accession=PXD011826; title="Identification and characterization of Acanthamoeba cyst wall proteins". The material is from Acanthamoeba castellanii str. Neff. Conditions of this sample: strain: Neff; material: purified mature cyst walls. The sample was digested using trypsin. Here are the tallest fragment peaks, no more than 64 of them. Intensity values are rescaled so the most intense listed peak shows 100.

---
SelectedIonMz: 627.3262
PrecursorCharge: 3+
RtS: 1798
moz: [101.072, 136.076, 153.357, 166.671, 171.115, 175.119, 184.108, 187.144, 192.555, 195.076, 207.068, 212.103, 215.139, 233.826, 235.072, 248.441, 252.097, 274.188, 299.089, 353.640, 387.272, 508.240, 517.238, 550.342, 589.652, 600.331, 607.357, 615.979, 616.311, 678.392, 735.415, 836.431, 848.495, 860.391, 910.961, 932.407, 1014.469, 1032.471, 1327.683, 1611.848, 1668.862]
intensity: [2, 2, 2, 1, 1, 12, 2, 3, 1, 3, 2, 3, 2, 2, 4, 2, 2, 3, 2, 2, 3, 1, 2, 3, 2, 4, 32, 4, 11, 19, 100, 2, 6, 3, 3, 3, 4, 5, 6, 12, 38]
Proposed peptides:
1) NPGGNIEVGATLGAGYIVR, carrying a sodium ion in place of a proton (+21.982 Da) at an undetermined site 90%
Source protein: Carbohydrate binding domain cbm49 protein (ACA1_245650, L8GK98)
Species: Acanthamoeba castellanii
Precursor neutral mass: 1878.957 Da
Marked peaks: 175.12 [y1+], 274.19 [y2+], 387.27 [y3+], 550.34 [y4+], 607.36 [y5+], 678.39 [y6+], 735.42 [y7+], 848.50 [y8+], 1611.85 [y16+], 1668.86 [y17+], 212.10 [b2+], 860.39 [b9+], 1032.47 [b11+], 195.08 [b2-NH3+], 252.10 [b3-NH3+], 1014.47 [b11-H2O+], 184.11 [a2+], 187.14 [int(TL-CO)], 215.14 [int(TL)], 136.08 [immonium Y]